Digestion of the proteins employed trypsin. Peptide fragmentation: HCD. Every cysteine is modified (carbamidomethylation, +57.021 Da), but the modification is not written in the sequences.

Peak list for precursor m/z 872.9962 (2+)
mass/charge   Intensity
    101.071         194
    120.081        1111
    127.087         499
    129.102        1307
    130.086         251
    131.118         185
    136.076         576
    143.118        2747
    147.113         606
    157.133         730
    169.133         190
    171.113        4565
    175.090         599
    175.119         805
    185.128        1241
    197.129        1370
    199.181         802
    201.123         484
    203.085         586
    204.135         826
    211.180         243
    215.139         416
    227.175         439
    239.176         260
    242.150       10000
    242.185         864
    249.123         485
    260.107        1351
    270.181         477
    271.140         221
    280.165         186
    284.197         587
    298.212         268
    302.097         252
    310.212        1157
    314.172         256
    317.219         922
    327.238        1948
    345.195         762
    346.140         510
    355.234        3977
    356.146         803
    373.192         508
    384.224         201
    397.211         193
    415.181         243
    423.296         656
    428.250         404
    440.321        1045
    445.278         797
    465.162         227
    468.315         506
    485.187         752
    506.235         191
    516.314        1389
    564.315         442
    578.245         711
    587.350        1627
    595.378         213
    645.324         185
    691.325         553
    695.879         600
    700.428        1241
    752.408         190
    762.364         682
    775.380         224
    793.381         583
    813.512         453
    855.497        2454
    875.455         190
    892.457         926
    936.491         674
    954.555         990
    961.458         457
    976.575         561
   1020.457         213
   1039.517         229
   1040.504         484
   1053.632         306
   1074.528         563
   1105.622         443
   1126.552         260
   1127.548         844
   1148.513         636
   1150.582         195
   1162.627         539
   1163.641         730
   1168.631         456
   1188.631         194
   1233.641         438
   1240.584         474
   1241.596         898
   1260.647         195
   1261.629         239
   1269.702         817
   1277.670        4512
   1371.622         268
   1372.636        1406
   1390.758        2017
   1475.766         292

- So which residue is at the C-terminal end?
  That is lysine (K).

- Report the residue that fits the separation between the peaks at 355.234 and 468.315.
  The difference is 113.081, which corresponds to leucine or isoleucine (L/I), residue mass 113.084.

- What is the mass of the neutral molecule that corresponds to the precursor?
  By the relation M = (m/z − 1.00728) × 2, M is 1743.978 Da.

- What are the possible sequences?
  GLALLN[Deamidated]GEYLLAAQLGK 99%

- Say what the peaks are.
  101.071 = imm(Q) | 129.102 = y1-H2O | 130.086 = y1-NH3 | 136.076 = imm(Y) | 143.118 = a2 | 147.113 = y1 | 157.133 = internal LA-CO | 171.113 = b2 | 185.128 = internal LA | 199.181 = internal LL-CO | 204.135 = y2 | 227.175 = internal LL | 242.150 = b3 | 271.140 = internal AAQ | 298.212 = internal LAL | 302.097 = internal N[Deamidated]GE | 317.219 = y3 | 327.238 = a4 | 355.234 = b4 | 384.224 = internal LAAQ | 415.181 = internal LN[Deamidated]GE | 428.250 = y4-NH3 | 440.321 = a5 | 445.278 = y4 | 465.162 = internal N[Deamidated]GEY | 468.315 = b5 | 516.314 = y5 | 587.350 = y6 | 695.879 = y13²⁺ | 700.428 = y7 | 813.512 = y8 | 976.575 = y9 | 1105.622 = y10 | 1260.647 = y12-NH3 | 1277.670 = y12 | 1390.758 = y13

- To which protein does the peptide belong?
  WD repeat-containing protein 18 (WDR18, Q9BV38), residues 43 to 59.